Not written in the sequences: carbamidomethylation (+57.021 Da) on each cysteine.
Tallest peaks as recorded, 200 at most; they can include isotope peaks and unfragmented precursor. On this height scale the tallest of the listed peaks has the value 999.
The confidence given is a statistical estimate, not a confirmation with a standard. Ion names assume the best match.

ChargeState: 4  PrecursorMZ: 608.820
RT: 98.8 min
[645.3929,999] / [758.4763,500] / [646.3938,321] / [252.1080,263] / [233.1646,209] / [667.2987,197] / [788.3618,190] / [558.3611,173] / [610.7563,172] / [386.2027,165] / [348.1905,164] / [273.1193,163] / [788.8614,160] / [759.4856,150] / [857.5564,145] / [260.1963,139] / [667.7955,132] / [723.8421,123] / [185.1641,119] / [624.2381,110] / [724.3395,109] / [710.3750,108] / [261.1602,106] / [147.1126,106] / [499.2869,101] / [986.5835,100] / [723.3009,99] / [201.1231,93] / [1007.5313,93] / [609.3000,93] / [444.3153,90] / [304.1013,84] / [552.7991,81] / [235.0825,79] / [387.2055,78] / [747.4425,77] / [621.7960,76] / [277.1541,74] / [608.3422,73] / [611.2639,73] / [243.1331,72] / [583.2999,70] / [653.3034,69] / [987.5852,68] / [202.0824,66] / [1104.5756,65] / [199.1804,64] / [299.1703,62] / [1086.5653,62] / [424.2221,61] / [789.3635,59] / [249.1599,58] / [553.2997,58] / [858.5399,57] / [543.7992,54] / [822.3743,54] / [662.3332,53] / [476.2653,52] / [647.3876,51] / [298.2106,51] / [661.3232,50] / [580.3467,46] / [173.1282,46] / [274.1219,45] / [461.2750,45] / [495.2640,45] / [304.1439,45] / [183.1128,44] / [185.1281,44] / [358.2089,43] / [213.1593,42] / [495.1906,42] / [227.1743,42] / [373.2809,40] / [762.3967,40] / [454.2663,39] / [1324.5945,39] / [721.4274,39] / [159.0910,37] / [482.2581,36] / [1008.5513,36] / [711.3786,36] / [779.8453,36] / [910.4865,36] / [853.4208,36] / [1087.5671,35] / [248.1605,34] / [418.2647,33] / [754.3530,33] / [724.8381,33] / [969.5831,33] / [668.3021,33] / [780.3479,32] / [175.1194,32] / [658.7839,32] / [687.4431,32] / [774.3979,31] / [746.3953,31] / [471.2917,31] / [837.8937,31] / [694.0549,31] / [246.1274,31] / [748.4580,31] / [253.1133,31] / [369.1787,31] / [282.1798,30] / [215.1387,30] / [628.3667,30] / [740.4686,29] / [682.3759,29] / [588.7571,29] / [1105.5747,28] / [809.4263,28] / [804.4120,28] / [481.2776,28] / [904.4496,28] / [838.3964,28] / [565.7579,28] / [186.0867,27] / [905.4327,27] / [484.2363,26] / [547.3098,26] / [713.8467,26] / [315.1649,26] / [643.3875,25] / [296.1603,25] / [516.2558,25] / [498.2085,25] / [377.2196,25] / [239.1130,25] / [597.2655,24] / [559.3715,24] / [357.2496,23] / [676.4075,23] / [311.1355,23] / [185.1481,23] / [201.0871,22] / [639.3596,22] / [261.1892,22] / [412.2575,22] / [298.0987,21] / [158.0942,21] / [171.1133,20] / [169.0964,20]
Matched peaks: 147.1126 y1, 173.1282 int. VT-CO, 183.1128 int. VT-H2O, 185.1281 int. AL, 185.1641 int. VL-CO, 186.0867 int. NA, 199.1804 int. II-CO, 201.1231 int. VT, 202.0824 int. SN, 213.1593 int. VL, 215.1387 int. IE-CO, 227.1743 int. II, 235.0825 b2-NH3, 239.1130 int. TH, 243.1331 int. IE, 246.1274 int. CI-CO, 252.1080 b2, 253.1133 b2 isotope, 260.1963 y2, 273.1193 int. SNA, 274.1219 int. CI, 298.0987 int. HC, 298.2106 int. ALL, 299.1703 int. NAL, 315.1649 int. LSN, 373.2809 y3, 386.2027 int. LSNA, 387.2055 int. CII, 412.2575 int. NALL, 444.3153 y4, 495.1906 b4, 498.2085 int. VTHC, 558.3611 y5, 610.7563 b10++, 624.2381 b5, 628.3667 y6-NH3, 645.3929 y6, 646.3938 y6 isotope, 658.7839 b11-NH3++, 667.2987 b11++, 667.7955 b11++ isotope, 668.3021 b11++ 2nd isotope, 723.3009 b6, 723.8421 b12++, 724.3395 b12++ isotope, 724.8381 b12++ 2nd isotope, 740.4686 y7-H2O, 758.4763 y7, 759.4856 y7 isotope, 779.8453 b13-NH3++, 780.3479 b13-NH3++ isotope, 788.3618 b13++, 788.8614 b13++ isotope, 789.3635 b13++ 2nd isotope, 822.3743 b7, 837.8937 b14++, 838.3964 b14++ isotope, 857.5564 y8, 986.5835 y9, 987.5852 y9 isotope
Match: NHNEEVVTHCIIEVLSNALLK
Conf.: 99%
Modifications: only the fixed ones
Chemical formula: C105H174N30O34S
Cleavages seen: 16 of 20
Source protein: Secretogranin-1 (CHGB, P23389)
Residues: 27-47
Measured neutral mass: 2431.251 Da
Stretches of unproven order: N1-H2, N3-E4, T8-C10

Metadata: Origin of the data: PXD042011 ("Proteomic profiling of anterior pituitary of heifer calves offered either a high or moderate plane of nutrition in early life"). Species: Bos taurus. Sample details: material: anterior pituitary; time: 21 weeks of age. The protease used was trypsin. Which instrument and fragmentation? Q Exactive HF and HCD.